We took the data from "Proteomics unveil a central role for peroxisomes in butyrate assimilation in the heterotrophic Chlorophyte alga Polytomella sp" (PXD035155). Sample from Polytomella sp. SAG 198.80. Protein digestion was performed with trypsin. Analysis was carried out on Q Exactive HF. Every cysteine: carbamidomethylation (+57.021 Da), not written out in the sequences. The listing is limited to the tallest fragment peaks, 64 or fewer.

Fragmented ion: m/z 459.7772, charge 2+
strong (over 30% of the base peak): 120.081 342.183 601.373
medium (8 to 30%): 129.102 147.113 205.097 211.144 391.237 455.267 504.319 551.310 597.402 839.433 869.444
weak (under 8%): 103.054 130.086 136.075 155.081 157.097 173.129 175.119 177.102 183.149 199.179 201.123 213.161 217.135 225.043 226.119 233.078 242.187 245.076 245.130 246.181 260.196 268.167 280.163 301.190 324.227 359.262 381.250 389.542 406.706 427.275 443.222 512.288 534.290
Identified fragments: immonium F (120.081) | y1-18 (129.102) | y1-17 (130.086) | y1 (147.113) | a2 (177.102) | LP-28 internal (183.149) | b2 (205.097) | LP internal (211.144) | LM-28 internal (217.135) | y2-18 (242.187) | LM internal (245.130) | y2 (260.196) | GLP internal (268.167) | y5^2+ (301.190) | LPL internal (324.227) | PLM internal (342.183) | GLPL internal (381.250) | y3 (391.237) | LPLM internal (455.267) | y4 (504.319) | y5 (601.373)
Potential peptides:
* FGLPLMLK	99%
Mods: none
Share of listed intensity explained: 70%
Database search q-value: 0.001
Residues whose order the peaks leave open: F1-G2